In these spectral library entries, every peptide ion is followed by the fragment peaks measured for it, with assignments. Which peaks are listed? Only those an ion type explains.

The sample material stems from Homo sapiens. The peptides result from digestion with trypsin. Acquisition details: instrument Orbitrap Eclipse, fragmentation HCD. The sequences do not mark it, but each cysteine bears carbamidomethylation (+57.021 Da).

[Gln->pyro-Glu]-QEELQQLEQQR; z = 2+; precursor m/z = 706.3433
[101.070:22] "imm. Q"
[102.054:29] "imm. E"
[175.118:64] "y1"
[241.081:55] "b2"
[303.176:31] "y2"
[370.124:49] "b3"
[431.234:61] "y3"
[483.209:46] "b4"
[560.278:100] "y4"
[611.267:31] "b5"
[673.361:71] "y5"
[739.322:33] "b6"
[784.397:22] "y6-17"
[801.419:88] "y6"
[852.408:42] "b7"
[929.479:48] "y7"
Probability: 99%

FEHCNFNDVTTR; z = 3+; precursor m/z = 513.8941
[110.071:23] "imm. H"
[120.080:78] "imm. F"
[133.043:5] "imm. C(cam)"
[158.092:8] "y1-17"
[175.118:26] "y1"
[203.103:5] "int TT"
[249.123:6] "a2"
[259.139:6] "y2-17"
[276.166:16] "y2"
[360.190:6] "y3-17"
[377.214:100] "y3"
[396.159:9] "b3-18"
[412.139:5] "int HCN"
[414.181:11] "b3"
[426.710:4] "y7(2+)"
[466.673:6] "b7-17(2+)"
[475.188:6] "b7(2+)"
[476.282:44] "y4"
[507.889:4] "prec-18(3+)"
[508.219:29] "prec-17(3+)"
[524.185:9] "b8-17(2+)"
[532.699:24] "b8(2+)"
[546.213:4] "a4"
[573.303:4] "y5-18"
[573.722:6] "b9-17(2+)"
[574.213:8] "b4"
[582.234:7] "b9(2+)"
[591.310:44] "y5"
[671.229:7] "b5-17"
[688.253:14] "b5"
[705.351:26] "y6"
[835.317:10] "b6"
[949.380:4] "b7"
[1064.385:12] "b8"
Probability: 99%